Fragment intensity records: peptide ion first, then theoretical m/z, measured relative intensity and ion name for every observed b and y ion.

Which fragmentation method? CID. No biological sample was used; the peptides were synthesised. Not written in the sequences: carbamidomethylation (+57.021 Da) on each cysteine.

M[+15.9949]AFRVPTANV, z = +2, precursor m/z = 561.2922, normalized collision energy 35
<pre>
mass=219.080;height=90 b2
mass=232.129;height=135 y2
mass=303.166;height=34 y3
mass=311.163;height=7 b5^2
mass=359.689;height=10 b6^2
mass=366.148;height=52 b3
mass=378.722;height=3 y7^2
mass=404.214;height=15 y4
mass=410.213;height=50 b7^2
mass=445.731;height=81 b8^2
mass=501.267;height=626 y5
mass=502.753;height=1000 b9^2
mass=522.249;height=103 b4
mass=600.335;height=90 y6
mass=621.318;height=724 b5
mass=718.370;height=20 b6
mass=756.436;height=67 y7
mass=819.418;height=99 b7
mass=890.455;height=335 b8
mass=903.505;height=83 y8
mass=974.542;height=7 y9
mass=1004.498;height=32 b9
</pre>

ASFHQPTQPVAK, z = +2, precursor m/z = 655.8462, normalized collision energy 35
<pre>
mass=218.150;height=41 y2
mass=306.145;height=1 b3
mass=317.218;height=5 y3
mass=322.192;height=1 y6^2
mass=385.185;height=1 b7^2
mass=414.271;height=194 y4
mass=434.748;height=5 y8^2
mass=443.204;height=140 b4
mass=449.214;height=7 b8^2
mass=497.741;height=15 b9^2
mass=503.277;height=227 y9^2
mass=542.330;height=10 y5
mass=547.275;height=18 b10^2
mass=571.262;height=500 b5
mass=576.812;height=100 y10^2
mass=582.793;height=18 b11^2
mass=620.328;height=29 y11^2
mass=643.377;height=24 y6
mass=668.315;height=3 b6
mass=740.430;height=1000 y7
mass=769.363;height=11 b7
mass=868.489;height=122 y8
mass=897.421;height=146 b8
mass=994.474;height=5 b9
mass=1005.548;height=34 y9
mass=1093.542;height=74 b10
mass=1152.616;height=2 y10
mass=1164.580;height=52 b11
</pre>

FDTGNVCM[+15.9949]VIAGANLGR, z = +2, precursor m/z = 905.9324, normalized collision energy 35
<pre>
mass=263.103;height=7 b2
mass=345.224;height=96 y3
mass=364.150;height=9 b3
mass=386.227;height=26 y8^2
mass=421.172;height=16 b4
mass=459.267;height=573 y4
mass=530.305;height=107 y5
mass=535.215;height=43 b5
mass=587.326;height=709 y6
mass=589.294;height=77 y11^2
mass=634.283;height=152 b6
mass=638.829;height=12 y12^2
mass=658.363;height=1000 y7
mass=695.850;height=24 y13^2
mass=724.361;height=50 y14^2
mass=771.447;height=433 y8
mass=774.885;height=188 y15^2
mass=794.314;height=53 b7
mass=832.398;height=84 y16^2
mass=870.516;height=196 y9
mass=941.349;height=69 b8
mass=1017.551;height=175 y10
mass=1040.418;height=170 b9
mass=1153.502;height=297 b10
mass=1177.582;height=540 y11
mass=1224.539;height=195 b11
mass=1276.650;height=78 y12
mass=1281.560;height=41 b12
mass=1352.597;height=187 b13
mass=1390.693;height=47 y13
mass=1447.714;height=24 y14
mass=1466.640;height=38 b14
mass=1548.762;height=12 y15
mass=1579.724;height=78 b15
mass=1636.746;height=28 b16
mass=1663.789;height=36 y16
</pre>

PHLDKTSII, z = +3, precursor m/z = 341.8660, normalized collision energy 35
<pre>
mass=132.102;height=110 y1
mass=232.119;height=9 b4^2
mass=235.119;height=25 b2
mass=245.186;height=3 y2
mass=281.184;height=1 y5^2
mass=296.166;height=6 b5^2
mass=332.218;height=17 y3
mass=346.690;height=5 b6^2
mass=348.203;height=9 b3
mass=390.206;height=5 b7^2
mass=395.239;height=5 y7^2
mass=433.266;height=34 y4
mass=446.748;height=1000 b8^2
mass=463.230;height=25 b4
mass=561.361;height=3 y5
mass=591.325;height=6 b5
mass=676.388;height=1 y6
mass=692.373;height=5 b6
mass=779.405;height=1 b7
mass=789.472;height=1 y7
</pre>

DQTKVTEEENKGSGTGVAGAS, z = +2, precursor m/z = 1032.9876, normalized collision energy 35
<pre>
mass=305.146;height=15 y4
mass=345.140;height=87 b3
mass=404.214;height=27 y5
mass=446.230;height=3 y11^2
mass=461.235;height=34 y6
mass=473.235;height=117 b4
mass=503.252;height=4 y12^2
mass=562.283;height=30 y7
mass=567.773;height=8 y13^2
mass=572.304;height=552 b5
mass=619.305;height=115 y8
mass=632.294;height=9 y14^2
mass=673.352;height=238 b6
mass=680.323;height=24 b12^2
mass=706.337;height=70 y9
mass=723.839;height=13 b13^2
mass=747.339;height=6 y16^2
mass=752.350;height=24 b14^2
mass=763.358;height=343 y10
mass=796.874;height=61 y17^2
mass=802.394;height=443 b7
mass=831.384;height=105 b16^2
mass=860.921;height=276 y18^2
mass=880.919;height=452 b17^2
mass=891.453;height=308 y11
mass=911.445;height=276 y19^2
mass=916.437;height=544 b18^2
mass=931.437;height=436 b8
mass=944.948;height=218 b19^2
mass=975.474;height=809 y20^2
mass=980.466;height=940 b20^2
mass=1005.496;height=632 y12
mass=1060.479;height=289 b9
mass=1134.539;height=390 y13
mass=1174.522;height=274 b10
mass=1263.581;height=567 y14
mass=1302.617;height=782 b11
mass=1359.639;height=205 b12
mass=1392.624;height=298 y15
mass=1446.671;height=325 b13
mass=1493.671;height=1000 y16
mass=1503.692;height=132 b14
mass=1592.740;height=425 y17
mass=1604.740;height=189 b15
mass=1661.761;height=63 b16
mass=1720.835;height=47 y18
mass=1760.830;height=55 b17
mass=1821.882;height=20 y19
mass=1831.867;height=6 b18
mass=1888.888;height=2 b19
mass=1949.941;height=1 y20
</pre>

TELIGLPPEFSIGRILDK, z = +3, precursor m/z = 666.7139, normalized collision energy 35
<pre>
mass=231.098;height=100 b2
mass=262.140;height=1 y2
mass=344.182;height=134 b3
mass=375.224;height=1 y3
mass=451.277;height=1 y8^2
mass=457.266;height=85 b4
mass=488.308;height=1 y4
mass=514.287;height=21 b5
mass=627.371;height=60 b6
mass=637.859;height=2 y11^2
mass=644.409;height=4 y5
mass=686.385;height=196 y12^2
mass=701.430;height=3 y6
mass=724.424;height=1 b7
mass=742.927;height=103 y13^2
mass=755.917;height=1 b14^2
mass=771.438;height=1000 y14^2
mass=812.459;height=1 b15^2
mass=814.515;height=1 y7
mass=821.477;height=2 b8
mass=827.980;height=414 y15^2
mass=901.547;height=1 y8
mass=949.043;height=1 y17^2
mass=950.519;height=1 b9
mass=1048.615;height=1 y9
mass=1097.588;height=1 b10
mass=1177.658;height=1 y10
mass=1184.620;height=1 b11
mass=1274.710;height=1 y11
mass=1371.763;height=1 y12
mass=1510.826;height=1 b14
mass=1623.911;height=1 b15
</pre>

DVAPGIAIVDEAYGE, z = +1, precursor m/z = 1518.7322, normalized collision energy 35
<pre>
mass=439.182;height=1 y4
mass=440.214;height=1 b5
mass=553.298;height=14 b6
mass=568.225;height=2 y5
mass=624.335;height=14 b7
mass=683.252;height=6 y6
mass=737.419;height=77 b8
mass=782.320;height=25 y7
mass=836.488;height=102 b9
mass=895.404;height=29 y8
mass=951.515;height=21 b10
mass=966.441;height=45 y9
mass=1079.526;height=7 y10
mass=1080.557;height=147 b11
mass=1136.547;height=8 y11
mass=1151.594;height=352 b12
mass=1233.600;height=1000 y12
mass=1304.637;height=286 y13
mass=1314.658;height=685 b13
mass=1371.679;height=233 b14
mass=1403.705;height=5 y14
</pre>

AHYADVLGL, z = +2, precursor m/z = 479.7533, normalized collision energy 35
<pre>
mass=189.123;height=450 y2
mass=209.103;height=5 b2
mass=279.619;height=1 b5^2
mass=302.207;height=150 y3
mass=372.167;height=23 b3
mass=385.695;height=63 b7^2
mass=401.276;height=28 y4
mass=414.206;height=311 b8^2
mass=443.204;height=15 b4
mass=444.235;height=4 y8^2
mass=516.303;height=11 y5
mass=558.231;height=30 b5
mass=587.340;height=3 y6
mass=657.299;height=244 b6
mass=750.403;height=5 y7
mass=770.383;height=1000 b7
mass=827.405;height=379 b8
mass=887.462;height=1 y8
</pre>

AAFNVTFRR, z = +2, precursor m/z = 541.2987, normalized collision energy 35
<pre>
mass=175.119;height=529 y1
mass=290.150;height=184 b3
mass=290.172;height=184 y4^2
mass=331.220;height=209 y2
mass=339.706;height=137 y5^2
mass=396.727;height=337 y6^2
mass=404.193;height=349 b4
mass=454.243;height=61 b8^2
mass=470.262;height=1000 y7^2
mass=478.288;height=147 y3
mass=503.261;height=408 b5
mass=505.780;height=427 y8^2
mass=579.336;height=426 y4
mass=604.309;height=55 b6
mass=678.405;height=164 y5
mass=751.377;height=369 b7
mass=792.448;height=102 y6
mass=907.478;height=987 b8
mass=939.516;height=26 y7
mass=1010.553;height=5 y8
</pre>

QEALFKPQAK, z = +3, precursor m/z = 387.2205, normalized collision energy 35
<pre>
mass=147.113;height=50 y1
mass=218.150;height=3 y2
mass=222.134;height=52 y4^2
mass=258.108;height=22 b2
mass=286.182;height=452 y5^2
mass=329.146;height=12 b3
mass=346.208;height=5 y3
mass=359.716;height=1000 y6^2
mass=407.727;height=56 b7^2
mass=416.258;height=384 y7^2
mass=442.230;height=18 b4
mass=443.261;height=216 y4
mass=451.777;height=520 y8^2
mass=507.274;height=47 b9^2
mass=516.298;height=44 y9^2
mass=589.298;height=21 b5
mass=717.393;height=2 b6
mass=718.425;height=6 y6
</pre>

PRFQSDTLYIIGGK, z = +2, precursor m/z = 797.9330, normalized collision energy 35
<pre>
mass=254.161;height=49 b2
mass=261.156;height=362 y3
mass=374.240;height=591 y4
mass=382.239;height=4 y7^2
mass=401.230;height=34 b3
mass=432.763;height=10 y8^2
mass=473.243;height=71 b8^2
mass=487.324;height=350 y5
mass=490.277;height=36 y9^2
mass=529.288;height=105 b4
mass=554.775;height=341 b9^2
mass=611.317;height=186 b10^2
mass=616.320;height=65 b5
mass=650.387;height=255 y6
mass=667.859;height=87 b11^2
mass=671.356;height=39 y12^2
mass=696.370;height=16 b12^2
mass=724.880;height=95 b13^2
mass=731.347;height=949 b6
mass=749.407;height=127 y13^2
mass=763.471;height=153 y7
mass=832.395;height=95 b7
mass=864.519;height=679 y8
mass=945.479;height=369 b8
mass=979.546;height=74 y9
mass=1066.578;height=132 y10
mass=1108.542;height=761 b9
mass=1194.636;height=135 y11
mass=1221.626;height=1000 b10
mass=1334.710;height=828 b11
mass=1341.705;height=116 y12
mass=1391.732;height=258 b12
mass=1448.753;height=154 b13
</pre>

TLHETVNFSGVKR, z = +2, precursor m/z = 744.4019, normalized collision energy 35
<pre>
mass=215.139;height=1 b2
mass=303.214;height=17 y2
mass=341.182;height=7 b6^2
mass=347.206;height=4 y6^2
mass=352.198;height=76 b3
mass=398.203;height=10 b7^2
mass=402.282;height=13 y3
mass=404.227;height=5 y7^2
mass=459.304;height=43 y4
mass=481.241;height=85 b4
mass=504.285;height=17 y9^2
mass=515.254;height=10 b9^2
mass=546.336;height=62 y5
mass=582.288;height=49 b5
mass=593.299;height=4 b11^2
mass=637.336;height=1000 y11^2
mass=657.346;height=12 b12^2
mass=681.357;height=154 b6
mass=693.404;height=92 y6
mass=795.400;height=32 b7
mass=807.447;height=182 y7
mass=906.516;height=117 y8
mass=942.468;height=42 b8
mass=1007.563;height=240 y9
mass=1029.500;height=26 b9
mass=1086.521;height=9 b10
mass=1136.606;height=194 y10
mass=1185.590;height=48 b11
mass=1273.665;height=25 y11
mass=1313.685;height=38 b12
</pre>

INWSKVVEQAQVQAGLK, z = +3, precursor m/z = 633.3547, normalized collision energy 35
<pre>
mass=194.631;height=1 y4^2
mass=228.134;height=90 b2
mass=260.197;height=22 y2
mass=308.195;height=8 y6^2
mass=315.174;height=8 b5^2
mass=317.218;height=47 y3
mass=372.224;height=40 y7^2
mass=388.255;height=91 y4
mass=407.743;height=32 y8^2
mass=414.214;height=50 b3
mass=414.242;height=50 b7^2
mass=471.772;height=33 y9^2
mass=478.764;height=35 b8^2
mass=501.246;height=41 b4
mass=516.314;height=212 y5
mass=536.293;height=100 y10^2
mass=542.793;height=149 b9^2
mass=578.311;height=187 b10^2
mass=585.828;height=47 y11^2
mass=615.382;height=473 y6
mass=629.341;height=2 b5
mass=642.341;height=60 b11^2
mass=691.875;height=174 b12^2
mass=699.409;height=77 y13^2
mass=728.409;height=72 b6
mass=742.925;height=119 y14^2
mass=743.441;height=431 y7
mass=755.904;height=87 b13^2
mass=791.423;height=99 b14^2
mass=814.478;height=158 y8
mass=819.934;height=91 b15^2
mass=827.477;height=226 b7
mass=835.965;height=1000 y15^2
mass=876.476;height=171 b16^2
mass=892.986;height=187 y16^2
mass=942.537;height=59 y9
mass=956.520;height=63 b8
mass=1071.579;height=12 y10
mass=1084.579;height=30 b9
mass=1155.616;height=18 b10
mass=1170.648;height=7 y11
mass=1269.716;height=2 y12
mass=1283.674;height=7 b11
mass=1382.743;height=4 b12
mass=1397.811;height=1 y13
mass=1484.843;height=1 y14
</pre>

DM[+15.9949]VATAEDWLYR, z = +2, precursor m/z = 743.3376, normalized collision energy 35
<pre>
mass=263.070;height=295 b2
mass=338.182;height=330 y2
mass=362.138;height=409 b3
mass=433.175;height=296 b4
mass=441.211;height=1 y6^2
mass=451.266;height=247 y3
mass=476.730;height=1 y7^2
mass=527.254;height=5 y8^2
mass=534.223;height=177 b5
mass=605.260;height=146 b6
mass=612.306;height=35 y10^2
mass=637.346;height=218 y4
mass=685.824;height=43 y11^2
mass=734.303;height=600 b7
mass=752.373;height=327 y5
mass=849.329;height=98 b8
mass=881.415;height=588 y6
mass=952.452;height=697 y7
mass=1035.409;height=168 b9
mass=1053.500;height=1000 y8
mass=1124.537;height=702 y9
mass=1148.493;height=225 b10
mass=1223.605;height=355 y10
mass=1311.556;height=99 b11
</pre>